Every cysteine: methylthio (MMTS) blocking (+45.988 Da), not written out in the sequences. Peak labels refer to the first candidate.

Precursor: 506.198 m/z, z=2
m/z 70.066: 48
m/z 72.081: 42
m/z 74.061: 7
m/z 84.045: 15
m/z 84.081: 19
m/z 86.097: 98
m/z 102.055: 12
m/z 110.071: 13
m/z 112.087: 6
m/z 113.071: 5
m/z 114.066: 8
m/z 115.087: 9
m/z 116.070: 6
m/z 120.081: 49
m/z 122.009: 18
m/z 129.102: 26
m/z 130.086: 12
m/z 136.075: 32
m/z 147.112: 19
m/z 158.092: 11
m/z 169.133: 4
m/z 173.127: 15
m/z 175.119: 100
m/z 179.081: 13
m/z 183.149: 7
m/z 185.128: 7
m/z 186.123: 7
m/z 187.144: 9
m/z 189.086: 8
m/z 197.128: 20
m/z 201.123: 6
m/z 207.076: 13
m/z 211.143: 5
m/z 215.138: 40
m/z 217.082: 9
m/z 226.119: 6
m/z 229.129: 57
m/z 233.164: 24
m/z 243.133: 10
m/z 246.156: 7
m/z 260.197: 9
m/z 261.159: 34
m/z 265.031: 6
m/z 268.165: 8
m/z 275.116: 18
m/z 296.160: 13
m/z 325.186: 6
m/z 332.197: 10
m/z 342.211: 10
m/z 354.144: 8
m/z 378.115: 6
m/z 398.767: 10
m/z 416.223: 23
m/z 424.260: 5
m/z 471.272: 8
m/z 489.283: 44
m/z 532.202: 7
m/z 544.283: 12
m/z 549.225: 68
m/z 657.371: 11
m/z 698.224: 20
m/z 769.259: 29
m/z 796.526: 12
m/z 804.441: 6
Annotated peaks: 175.12 [y1] | 549.23 [y4] | 275.12 [y4^2] | 698.22 [y5] | 769.26 [y6] | 243.13 [b2] | 158.09 [y1-17] | 532.20 [y4-17] | 296.16 [b3-18] | 102.06 [a1] | 215.14 [a2] | 70.07 [imm(P)] | 84.05 [imm(E-18)] | 86.10 [imm(L/I)] | 112.09 [imm(R-17)]
First choice: ELACPQCR
Confidence: fairly high
Elemental formula: C38H66N12O12S4 | Calculated mass: 1010.3806 Da | Share of listed intensity explained: 41% | Bond coverage: 4 of 7 | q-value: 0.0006 | Precursor neutral mass: 1010.381 Da | Residues whose order the peaks leave open: E1-L2, P5-C7

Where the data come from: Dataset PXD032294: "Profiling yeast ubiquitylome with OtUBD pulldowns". Sampled organism(s): Saccharomyces cerevisiae. Sample details: material: whole cell lysate, affinity pulldown eluate; medium: YPD; time: mid-exponential phase. Digestion protease: trypsin. Source instrument: Q Exactive.